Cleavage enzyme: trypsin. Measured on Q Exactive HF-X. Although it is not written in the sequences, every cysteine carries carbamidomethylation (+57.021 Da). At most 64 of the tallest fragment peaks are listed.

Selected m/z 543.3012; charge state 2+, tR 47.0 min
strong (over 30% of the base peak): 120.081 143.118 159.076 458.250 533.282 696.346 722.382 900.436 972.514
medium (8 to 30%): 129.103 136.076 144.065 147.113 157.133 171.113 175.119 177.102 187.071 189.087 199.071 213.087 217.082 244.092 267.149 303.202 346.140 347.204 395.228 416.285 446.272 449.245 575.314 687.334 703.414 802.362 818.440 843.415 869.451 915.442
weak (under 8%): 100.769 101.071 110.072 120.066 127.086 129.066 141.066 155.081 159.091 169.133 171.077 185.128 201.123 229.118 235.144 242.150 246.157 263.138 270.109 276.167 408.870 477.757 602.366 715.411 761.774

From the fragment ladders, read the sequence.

Neutral mass 1084.588 Da (precursor m/z 543.3012, 2+).

Starting from water plus a proton (19.018), the y series reads from the C-terminus:
y1 147.113: +128.095 = K
y 303.202: +156.089 = a gap that could be R, or G + V
y 416.285: +113.083 = L/I
y 602.366: +186.081 = W
y 703.414: +101.048 = T
y 818.440: +115.026 = D
y 972.514: +154.074 = a gap that could be G + P
From the last y ion up to MH+: 113.08 = L/I

Reading, N- to C-terminus: L[154.074]DTWL[156.089]K (unresolved stretches are given as masses). Leu and Ile weigh the same, so both are written L.

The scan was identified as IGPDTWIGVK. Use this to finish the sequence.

154.074 = GP (calculated 154.074)
156.089 = GV (calculated 156.090)
Total: 1084.592 Da calculated, 1084.588 Da from the precursor.

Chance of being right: 99%
Peak annotations:
129.103 → y1-H2O
143.118 → a2
147.113 → y1
159.091 → imm. W
171.113 → b2
270.109 → internal GPD
303.202 → y3
416.285 → y4
449.245 → y8-H2O^2
458.250 → y8^2
477.757 → y9-H2O^2
602.366 → y5
703.414 → y6
818.440 → y7
972.514 → y9
Probably mixed in: DAGFYWATR, 2+, precursor 543.75. Ions: y1 175.119, b2 187.071, b3 244.092, y2 276.167, y3 347.204, y4 533.282, y5 696.346, y6 843.415, y7 900.436